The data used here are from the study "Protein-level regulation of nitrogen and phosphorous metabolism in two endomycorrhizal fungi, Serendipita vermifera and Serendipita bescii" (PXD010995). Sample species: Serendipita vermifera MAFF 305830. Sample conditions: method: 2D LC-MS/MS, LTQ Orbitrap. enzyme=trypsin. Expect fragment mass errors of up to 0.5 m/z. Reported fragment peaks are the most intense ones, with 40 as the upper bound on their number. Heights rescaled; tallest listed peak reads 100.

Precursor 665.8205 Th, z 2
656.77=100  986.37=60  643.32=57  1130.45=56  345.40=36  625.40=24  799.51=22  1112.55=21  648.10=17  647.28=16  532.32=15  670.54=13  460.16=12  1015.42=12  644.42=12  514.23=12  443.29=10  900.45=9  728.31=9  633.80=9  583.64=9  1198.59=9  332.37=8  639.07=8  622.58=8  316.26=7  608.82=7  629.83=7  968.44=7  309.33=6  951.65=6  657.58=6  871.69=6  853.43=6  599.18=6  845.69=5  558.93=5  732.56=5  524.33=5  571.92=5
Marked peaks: 345.40 -> y3 +PTK, 460.16 -> y4 +D, 670.54 -> y6 +PL, 799.51 -> y7 +E, 900.45 -> y8 +T, 1015.42 -> y9 +D, 1130.45 -> y10 +D, 622.58 -> y11^2+ +L, 316.26 -> b3 +SLD, 532.32 -> b5 +DT, 986.37 -> b9, 443.29 -> y4-NH3, 1112.55 -> y10-H2O, 514.23 -> b5-H2O, 643.32 -> b6-H2O, 853.43 -> b8-H2O, 968.44 -> b9-H2O, 656.77 -> precursor-H2O^2+, 644.42 -> b6-H2O isotope
Likeliest peptide: SLDDTEPLDPTK - 99%
Mods: none; Formula: C56H91N13O24; Error: -2.7 ppm; Backbone bonds with an ion: 8 of 11; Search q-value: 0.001; Source protein: Uncharacterized protein (M408DRAFT_8060, A0A0C2WUJ0); Location: 210-221; Precursor neutral mass: 1329.626 Da